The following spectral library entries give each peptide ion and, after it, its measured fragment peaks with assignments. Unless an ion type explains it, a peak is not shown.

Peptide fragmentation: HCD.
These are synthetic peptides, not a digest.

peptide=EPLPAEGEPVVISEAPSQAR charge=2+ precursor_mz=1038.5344
-----
141.102		5.6 internal PA-CO
169.097		11.7 internal PA
175.119		4.1 y1
197.128		3.0 internal PV
199.108		7.5 a2
209.092		5.3 b2-H2O
211.144		2.3 internal PL
227.102		7.9 b2
246.156		2.2 y2
282.181		2.6 internal LPA
296.197		5.5 internal PVV
298.104		3.0 internal EGE-H2O
298.139		37.6 internal PAE
316.115		2.8 internal EGE
322.176		5.1 b3-H2O
340.187		3.4 b3
355.161		17.7 internal PAEG
409.283		2.2 internal PVVI
411.224		6.1 internal LPAE
419.229		20.2 b4-H2O
437.241		2.1 b4
484.203		45.9 internal PAEGE
490.266		23.0 b5-H2O
508.276		2.4 b5
541.272		3.9 y5-NH3
558.299		25.6 y5
581.252		2.4 internal PAEGEP
612.305		2.2 y6-NH3
619.309		9.0 b6-H2O
627.349		3.4 y12++
629.336		23.9 y6
637.318		2.3 b6
676.330		4.3 b7-H2O
694.343		2.6 b7
758.378		7.0 y7
805.372		2.8 b8-H2O
823.385		5.3 b8
845.410		38.1 y8
859.935		2.4 y17-H2O++
860.437		3.0 y17-NH3++
868.945		15.5 y17++
958.496		30.3 y9
1057.563		18.8 y10
1156.627		4.2 y11
1253.685		100.0 y12
1382.732		6.7 y13
1439.749		27.3 y14
1568.791		9.5 y15
1639.824		4.1 y16
1736.883		15.5 y17
-----
ID confidence: 99%

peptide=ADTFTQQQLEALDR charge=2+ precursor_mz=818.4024
-----
120.081		9.3 immonium F
175.119		22.9 y1
221.129		9.9 internal TF-CO
249.123		11.9 internal TF
270.109		22.3 b3-H2O
288.119		44.5 b3
290.146		30.6 y2
403.229		25.8 y3
407.192		10.3 a4
417.178		20.2 b4-H2O
435.187		10.2 b4
474.268		54.6 y4
518.224		21.7 b5-H2O
536.233		20.5 b5
601.313		15.3 y10++
603.312		49.9 y5
646.280		19.7 b6-H2O
664.294		13.1 b6
674.846		14.8 y11++
716.388		62.4 y6
716.858		14.0 y12-NH3++
725.376		16.5 y12++
809.394		60.9 parent-H2O++
809.884		100.0 parent-NH3++
844.454		60.5 y7
920.401		13.4 b8
972.510		89.9 y8
1033.493		9.8 b9
1083.552		13.6 y9-NH3
1100.569		64.1 y9
1184.583		11.2 y10-NH3
1201.616		88.3 y10
1348.696		13.8 y11
-----
ID confidence: 99%

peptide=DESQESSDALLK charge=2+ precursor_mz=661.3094
-----
129.102		4.4 y1-H2O
147.113		19.9 y1
216.098		24.8 internal SQ
217.082		45.5 a2
245.077		74.6 b2
258.108		5.3 internal QE
260.196		16.8 y2
314.098		8.3 b3-H2O
332.108		16.5 b3
345.140		10.9 internal ESQ
373.281		9.3 y3
442.156		13.7 b4-H2O
444.318		10.1 y4
460.168		10.4 b4
486.754		10.5 y9-H2O++
495.758		8.9 y9++
530.270		9.9 y10-H2O++
530.764		25.1 y10-NH3++
539.276		27.5 y10++
559.351		7.0 y5
571.201		4.6 b5-H2O
589.207		15.3 b5
646.379		24.3 y6
652.304		20.6 parent-H2O++
676.249		3.1 b6
733.409		79.9 y7
844.443		10.5 y8-H2O
862.451		100.0 y8
973.487		8.5 y9-NH3
990.510		22.9 y9
1060.510		6.8 y10-NH3
1077.545		44.8 y10
-----
ID confidence: 99%

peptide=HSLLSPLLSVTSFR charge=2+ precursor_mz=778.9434
-----
110.071		100.0 immonium H
120.080		3.9 immonium F
158.092		2.7 y1-NH3
173.128		5.8 internal SL-CO
175.119		14.8 y1
183.149		3.5 internal PL-CO
197.103		10.7 a2
201.124		8.4 internal SL
207.088		9.6 b2-H2O
211.144		5.5 internal PL
225.098		89.8 b2
280.166		2.8 internal LSP-H2O
298.175		4.8 internal LSP
305.162		3.1 y2-NH3
320.172		12.1 b3-H2O
322.188		2.6 y2
324.229		3.5 internal PLL
338.182		32.0 b3
409.219		2.6 y3
411.260		6.3 internal LLSP
423.272		6.5 a4
433.253		4.5 b4-H2O
451.265		11.8 b4
493.242		4.1 y4-NH3
520.287		10.1 b5-H2O
538.300		4.8 b5
609.331		2.7 y5
696.370		10.8 y6
769.935		8.5 parent-H2O++
809.456		8.3 y7
922.532		5.9 y8
1001.581		3.6 y9-H2O
1002.571		4.2 y9-NH3
1019.588		69.1 y9
1088.600		4.3 y10-H2O
1106.620		59.6 y10
1219.706		39.2 y11
1332.787		35.2 y12
1401.814		3.7 y13-H2O
1402.821		4.4 y13-H2O M+1
1419.819		29.1 y13
-----
ID confidence: 99%